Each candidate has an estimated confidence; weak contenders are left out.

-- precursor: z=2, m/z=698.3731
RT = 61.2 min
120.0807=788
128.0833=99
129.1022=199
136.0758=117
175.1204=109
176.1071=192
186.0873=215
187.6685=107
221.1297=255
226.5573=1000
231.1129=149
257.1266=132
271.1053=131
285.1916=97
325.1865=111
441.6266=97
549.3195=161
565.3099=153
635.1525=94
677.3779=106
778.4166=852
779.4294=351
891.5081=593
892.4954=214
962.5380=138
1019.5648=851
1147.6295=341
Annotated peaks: y6 (778.4166) | y9 (1019.5648) | immonium F (120.0807) | y7 (891.5081) | y10 (1147.6295) | a2 (221.1297) | QG internal (186.0873) | y4 (549.3195) | y10-H2O²⁺ (565.3099) | b2-H2O (231.1129) | y8 (962.5380) | QGA internal (257.1266) | y1 (175.1204) | y5 (677.3779)
Proposed peptide: FTQGAITQLNFR
How sure: 0.99
PTMs: none; Chemical formula: C63H98N18O18; Theoretical neutral mass: 1394.7306 Da; Precursor error: +0.7 ppm; Explained intensity: 63%; Bond coverage: 8 of 11; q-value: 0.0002; Protein match: Endoplasmic reticulum protein (FOMPIDRAFT_1024353, S8FBZ7); Measured neutral mass: 1394.732 Da; Residues the ladder does not order: F1-T2, L9-F11

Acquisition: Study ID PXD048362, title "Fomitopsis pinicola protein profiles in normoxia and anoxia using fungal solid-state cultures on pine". Sample species: Fomitopsis pinicola. The proteins underwent trypsin digestion. Data acquired on Orbitrap Exploris 480.